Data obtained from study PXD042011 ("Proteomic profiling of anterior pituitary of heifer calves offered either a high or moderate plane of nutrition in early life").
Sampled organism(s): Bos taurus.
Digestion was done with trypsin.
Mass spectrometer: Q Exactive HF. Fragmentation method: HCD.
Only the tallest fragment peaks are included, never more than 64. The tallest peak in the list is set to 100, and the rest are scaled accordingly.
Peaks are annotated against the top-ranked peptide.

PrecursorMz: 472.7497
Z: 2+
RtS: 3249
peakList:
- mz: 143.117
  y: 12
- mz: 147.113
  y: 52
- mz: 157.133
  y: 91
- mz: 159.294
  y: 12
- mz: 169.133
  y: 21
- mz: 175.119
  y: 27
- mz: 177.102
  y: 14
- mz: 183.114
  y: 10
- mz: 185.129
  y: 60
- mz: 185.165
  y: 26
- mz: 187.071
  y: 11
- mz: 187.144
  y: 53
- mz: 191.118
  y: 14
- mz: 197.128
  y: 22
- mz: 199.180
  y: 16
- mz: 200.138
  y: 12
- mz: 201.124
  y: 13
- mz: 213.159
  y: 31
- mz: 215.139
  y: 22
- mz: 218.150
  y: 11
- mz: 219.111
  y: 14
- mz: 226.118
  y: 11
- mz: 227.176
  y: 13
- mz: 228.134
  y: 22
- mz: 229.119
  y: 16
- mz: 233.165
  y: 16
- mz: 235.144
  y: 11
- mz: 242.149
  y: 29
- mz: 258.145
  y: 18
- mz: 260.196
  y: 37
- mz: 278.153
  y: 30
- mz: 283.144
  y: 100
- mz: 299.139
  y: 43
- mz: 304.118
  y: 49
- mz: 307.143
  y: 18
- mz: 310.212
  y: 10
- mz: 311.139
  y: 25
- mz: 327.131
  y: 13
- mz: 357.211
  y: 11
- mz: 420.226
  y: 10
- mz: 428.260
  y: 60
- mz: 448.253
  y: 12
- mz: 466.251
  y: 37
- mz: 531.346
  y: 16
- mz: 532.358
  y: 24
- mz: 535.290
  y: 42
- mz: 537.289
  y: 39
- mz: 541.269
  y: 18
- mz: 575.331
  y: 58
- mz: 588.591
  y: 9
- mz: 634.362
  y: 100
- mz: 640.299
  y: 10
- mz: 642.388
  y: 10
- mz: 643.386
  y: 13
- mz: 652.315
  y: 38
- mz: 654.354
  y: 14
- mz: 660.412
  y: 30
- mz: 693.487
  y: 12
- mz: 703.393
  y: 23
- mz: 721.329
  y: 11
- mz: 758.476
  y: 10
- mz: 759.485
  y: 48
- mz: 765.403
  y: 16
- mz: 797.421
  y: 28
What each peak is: y1 147.11, SGL internal 258.15, y2 278.15, a2 283.14, b2 311.14, VSGL internal 357.21, y5 535.29, y6 634.36, y7 797.42
Hits:
1. FYVSGLMK 99%
Modified residues: none
Mass error: +1.2 ppm
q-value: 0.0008
Measured neutral mass: 943.485 Da